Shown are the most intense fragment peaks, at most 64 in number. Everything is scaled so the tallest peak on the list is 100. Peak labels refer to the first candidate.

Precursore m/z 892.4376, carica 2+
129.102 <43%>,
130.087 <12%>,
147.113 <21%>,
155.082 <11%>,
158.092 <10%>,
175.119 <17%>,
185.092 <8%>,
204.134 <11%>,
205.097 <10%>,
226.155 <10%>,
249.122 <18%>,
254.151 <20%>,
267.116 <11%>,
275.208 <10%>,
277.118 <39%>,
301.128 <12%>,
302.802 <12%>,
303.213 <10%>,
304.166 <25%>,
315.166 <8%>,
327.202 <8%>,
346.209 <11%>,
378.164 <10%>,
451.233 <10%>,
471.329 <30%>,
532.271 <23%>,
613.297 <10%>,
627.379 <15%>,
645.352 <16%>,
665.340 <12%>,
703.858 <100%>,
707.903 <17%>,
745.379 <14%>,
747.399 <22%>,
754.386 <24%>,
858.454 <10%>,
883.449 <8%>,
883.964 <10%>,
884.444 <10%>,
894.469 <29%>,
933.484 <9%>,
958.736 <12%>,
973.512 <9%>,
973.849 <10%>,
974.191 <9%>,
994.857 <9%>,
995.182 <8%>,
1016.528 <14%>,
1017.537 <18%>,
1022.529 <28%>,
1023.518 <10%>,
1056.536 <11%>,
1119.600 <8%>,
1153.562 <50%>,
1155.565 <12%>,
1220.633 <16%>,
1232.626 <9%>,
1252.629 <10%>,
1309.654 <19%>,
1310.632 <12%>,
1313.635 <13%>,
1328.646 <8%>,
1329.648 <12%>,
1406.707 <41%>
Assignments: 175.119 (y1) | 303.213 (y2) | 747.399 (y6) | 894.469 (y7) | 1022.529 (y8) | 1153.562 (y9) | 1252.629 (y10) | 1309.654 (y11) | 1406.707 (y12) | 703.858 (y12^2+) | 754.386 (y13^2+) | 277.118 (b2) | 378.164 (b3) | 158.092 (y1-17) | 745.379 (y13-18^2+) | 613.297 (b6-18) | 249.122 (a2) | 155.082 (internal-PG) | 254.151 (internal-PGV)
Candidate: FETPGVMQFSVEEKR, probability 0.99
Modifications: none; Formula: C79H122N20O25S; Calculated mass: 1782.8611 Da; Share of listed intensity explained: 45%; Bond coverage: 10 of 14; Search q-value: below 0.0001; Protein match: 2-oxoglutarate dehydrogenase-like, mitochondrial (Ogdhl, E9Q7L0); Location: 244-258; Observed mass: 1782.861 Da

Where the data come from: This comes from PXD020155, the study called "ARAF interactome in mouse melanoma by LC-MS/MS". Species of origin: Mus musculus. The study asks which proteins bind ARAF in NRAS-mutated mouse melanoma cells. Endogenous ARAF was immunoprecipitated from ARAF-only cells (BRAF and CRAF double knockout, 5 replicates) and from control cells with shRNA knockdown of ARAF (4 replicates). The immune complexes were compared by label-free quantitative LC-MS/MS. Sample conditions: strain: NRAS-mutated mouse melanoma cells; material: cultured melanoma cells; medium: HAM F-12 with 10% fetal bovine serum; extract: anti-ARAF immunoprecipitation, on-bead tryptic digest. Digestion was done with trypsin. Mass spectrometer: Q Exactive HF-X. Fragmentation method: HCD.